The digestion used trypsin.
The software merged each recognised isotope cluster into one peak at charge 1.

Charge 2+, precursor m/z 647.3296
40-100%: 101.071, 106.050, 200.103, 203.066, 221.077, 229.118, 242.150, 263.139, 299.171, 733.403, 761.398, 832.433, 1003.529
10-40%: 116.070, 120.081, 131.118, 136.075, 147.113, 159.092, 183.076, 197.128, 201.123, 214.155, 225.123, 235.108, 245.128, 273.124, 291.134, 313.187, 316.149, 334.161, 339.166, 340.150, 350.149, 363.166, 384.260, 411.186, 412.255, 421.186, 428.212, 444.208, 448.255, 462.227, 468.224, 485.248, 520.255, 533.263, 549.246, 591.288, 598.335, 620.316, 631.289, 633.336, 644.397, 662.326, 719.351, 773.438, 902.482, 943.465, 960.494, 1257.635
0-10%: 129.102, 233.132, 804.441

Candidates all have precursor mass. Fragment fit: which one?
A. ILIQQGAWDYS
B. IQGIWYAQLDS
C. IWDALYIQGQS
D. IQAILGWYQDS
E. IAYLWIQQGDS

Answer: B

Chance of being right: 99%
Interpreted peaks: y1 at 106.050 | y2 at 221.077 | y3 at 334.161 | b2 at 242.150 | b3 at 299.171 | b4 at 412.255 | b5 at 598.335 | b6 at 761.398 | b7 at 832.433 | b8 at 960.494 | y2-H2O at 203.066 | y3-H2O at 316.149 | y4-H2O at 444.208 | b2-NH3 at 225.123 | b8-NH3 at 943.465 | a2 at 214.155 | a4 at 384.260 | a6 at 733.403 | a7 at 804.441 | internal AQ at 200.103 | internal LD-CO at 201.123 | internal LD at 229.118 | internal YA at 235.108 | internal AQL at 313.187 | internal WY at 350.149 | internal YAQ at 363.166 | internal WYA at 421.186 | internal AQLD at 428.212 | internal QGIW at 485.248 | internal GIWY at 520.255 | internal WYAQ at 549.246 | imm(Q) at 101.071 | imm(Y) at 136.075 | imm(W) at 159.092